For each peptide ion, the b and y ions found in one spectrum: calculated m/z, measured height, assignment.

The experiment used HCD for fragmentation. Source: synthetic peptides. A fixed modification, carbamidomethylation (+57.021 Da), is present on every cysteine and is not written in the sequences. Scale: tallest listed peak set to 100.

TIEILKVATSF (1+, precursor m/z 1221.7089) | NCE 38
* 215.139(63%) (b2)
* 253.118(3%) (y2)
* 344.182(100%) (b3)
* 457.266(26%) (b4)
* 570.350(3%) (b5)
* 652.366(2%) (y6)
* 797.513(7%) (b7)
* 868.550(1%) (b8)

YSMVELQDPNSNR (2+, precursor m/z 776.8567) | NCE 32
* 175.119(3%) (y1)
* 251.103(13%) (b2)
* 289.162(2%) (y2)
* 376.194(3%) (y3)
* 382.143(10%) (b3)
* 481.212(4%) (b4)
* 490.237(1%) (y4)
* 587.290(100%) (y5)
* 610.254(4%) (b5)
* 702.317(21%) (y6)
* 723.338(2%) (b6)
* 830.375(28%) (y7)
* 943.459(30%) (y8)
* 1072.502(38%) (y9)
* 1171.570(14%) (y10)
* 1302.611(4%) (y11)
* 1389.643(2%) (y12)

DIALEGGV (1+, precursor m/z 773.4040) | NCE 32
* 118.086(4%) (y1)
* 175.108(7%) (y2)
* 229.118(39%) (b2)
* 232.129(5%) (y3)
* 300.155(100%) (b3)
* 361.172(6%) (y4)
* 413.239(14%) (b4)
* 474.256(6%) (y5)
* 542.282(3%) (b5)
* 545.293(2%) (y6)

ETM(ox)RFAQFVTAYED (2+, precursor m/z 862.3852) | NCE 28
* 263.087(46%) (y2)
* 426.151(58%) (y3)
* 497.188(20%) (y4)
* 514.237(31%) (b8(2+))
* 563.771(37%) (b9(2+))
* 598.235(26%) (y5)
* 614.295(90%) (b10(2+))
* 649.814(31%) (b11(2+))
* 752.340(28%) (b6)
* 880.398(63%) (b7)
* 1027.467(48%) (b8)
* 1126.535(94%) (b9)
* 1227.583(33%) (b10)
* 1298.620(100%) (b11)
* 1461.683(35%) (b12)

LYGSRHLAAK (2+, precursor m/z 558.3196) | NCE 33
* 147.113(47%) (y1)
* 218.150(45%) (y2)
* 277.155(8%) (b2)
* 289.187(24%) (y3)
* 357.688(17%) (b6(2+))
* 414.230(19%) (b7(2+))
* 420.246(15%) (y8(2+))
* 449.748(44%) (b8(2+))
* 501.778(41%) (y9(2+))
* 539.330(9%) (y5)
* 577.309(11%) (b5)
* 714.368(29%) (b6)
* 782.463(6%) (y7)
* 827.452(22%) (b7)
* 839.485(100%) (y8)
* 898.489(45%) (b8)
* 969.526(39%) (b9)
* 1002.548(33%) (y9)

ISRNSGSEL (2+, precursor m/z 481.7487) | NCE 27
* 132.102(36%) (y1)
* 261.145(6%) (y2)
* 357.224(4%) (b3)
* 416.201(37%) (b8(2+))
* 471.267(6%) (b4)
* 558.299(10%) (b5)
* 615.321(20%) (b6)
* 702.353(40%) (b7)
* 762.374(6%) (y7)
* 831.396(100%) (b8)
* 849.406(36%) (y8)

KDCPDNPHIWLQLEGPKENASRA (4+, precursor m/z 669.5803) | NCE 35
* 244.129(24%) (b2)
* 246.156(7%) (y2)
* 333.188(13%) (y3)
* 365.645(5%) (b6(2+))
* 388.206(13%) (y7(2+))
* 404.160(25%) (b3)
* 404.225(15%) (y4)
* 436.733(40%) (y8(2+))
* 465.244(100%) (y9(2+))
* 482.701(76%) (b8(2+))
* 518.268(53%) (y5)
* 529.765(16%) (y10(2+))
* 539.243(24%) (b9(2+))
* 586.307(27%) (y11(2+))
* 616.240(20%) (b5)
* 616.995(18%) (y16(3+))
* 632.282(18%) (b10(2+))
* 647.311(58%) (y6)
* 649.346(16%) (y17(3+))
* 650.336(35%) (y12(2+))
* 687.361(5%) (y18(3+))
* 688.824(20%) (b11(2+))
* 706.878(38%) (y13(2+))
* 730.282(42%) (b6)
* 752.854(15%) (b12(2+))
* 758.054(31%) (y20(3+))
* 775.406(20%) (y7)
* 799.918(71%) (y14(2+))
* 809.396(4%) (b13(2+))
* 811.397(11%) (y21(3+))
* 827.335(18%) (b7)
* 849.740(9%) (y22(3+))
* 856.460(36%) (y15(2+))
* 872.458(24%) (y8)
* 924.989(7%) (y16(2+))
* 929.480(56%) (y9)
* 964.394(11%) (b8)
* 973.516(18%) (y17(2+))
* 1058.522(29%) (y10)
* 1077.478(5%) (b9)
* 1088.051(2%) (y19(2+))
* 1136.577(7%) (y20(2+))
* 1171.607(18%) (y11)
* 1299.665(5%) (y12)

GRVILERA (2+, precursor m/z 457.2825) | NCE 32
* 214.130(36%) (b2)
* 246.156(42%) (y2)
* 301.187(2%) (y5(2+))
* 313.198(9%) (b3)
* 375.199(18%) (y3)
* 412.759(41%) (b7(2+))
* 426.282(40%) (b4)
* 428.772(8%) (y7(2+))
* 488.283(70%) (y4)
* 539.366(59%) (b5)
* 601.367(92%) (y5)
* 668.409(82%) (b6)
* 700.435(100%) (y6)

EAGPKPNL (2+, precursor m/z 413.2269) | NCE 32
* 132.102(71%) (y1)
* 201.087(19%) (b2)
* 246.145(13%) (y2)
* 284.676(12%) (y5(2+))
* 343.198(100%) (y3)
* 471.293(23%) (y4)
* 568.345(31%) (y5)
* 625.367(70%) (y6)
* 694.352(8%) (b7)
* 696.404(16%) (y7)

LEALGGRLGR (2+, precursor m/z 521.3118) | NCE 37
* 175.119(20%) (y1)
* 232.140(6%) (y2)
* 243.134(87%) (b2)
* 279.677(2%) (y5(2+))
* 308.188(5%) (y6(2+))
* 314.171(48%) (b3)
* 345.224(9%) (y3)
* 364.730(13%) (y7(2+))
* 400.248(100%) (y8(2+))
* 427.255(2%) (b4)
* 464.770(35%) (y9(2+))
* 558.347(3%) (y5)
* 615.369(22%) (y6)
* 697.399(5%) (b7)
* 728.453(10%) (y7)
* 799.490(17%) (y8)
* 867.505(7%) (b9)
* 928.532(5%) (y9)

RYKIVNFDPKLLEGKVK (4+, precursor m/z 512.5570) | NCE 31
* 147.113(12%) (y1)
* 246.181(3%) (y2)
* 281.179(2%) (b4(2+))
* 320.172(2%) (b2)
* 330.713(2%) (b5(2+))
* 337.216(2%) (y6(2+))
* 387.735(2%) (b6(2+))
* 393.758(3%) (y7(2+))
* 421.240(2%) (b10(3+))
* 431.298(7%) (y4)
* 448.267(6%) (b3)
* 457.805(5%) (y8(2+))
* 458.935(5%) (b11(3+))
* 461.269(3%) (b7(2+))
* 496.629(2%) (b12(3+))
* 506.332(77%) (y9(2+))
* 518.782(100%) (b8(2+))
* 560.340(13%) (y5)
* 561.351(9%) (b4)
* 563.845(1%) (y10(2+))
* 567.309(2%) (b9(2+))
* 601.349(3%) (b15(3+))
* 631.356(6%) (b10(2+))
* 634.372(5%) (b16(3+))
* 637.379(3%) (y11(2+))
* 660.419(5%) (b5)
* 673.424(13%) (y6)
* 687.898(2%) (b11(2+))
* 694.401(5%) (y12(2+))
* 743.935(2%) (y13(2+))
* 744.440(2%) (b12(2+))
* 774.462(1%) (b6)
* 786.508(14%) (y7)
* 837.472(1%) (b14(2+))
* 914.603(2%) (y8)
* 1036.557(3%) (b8)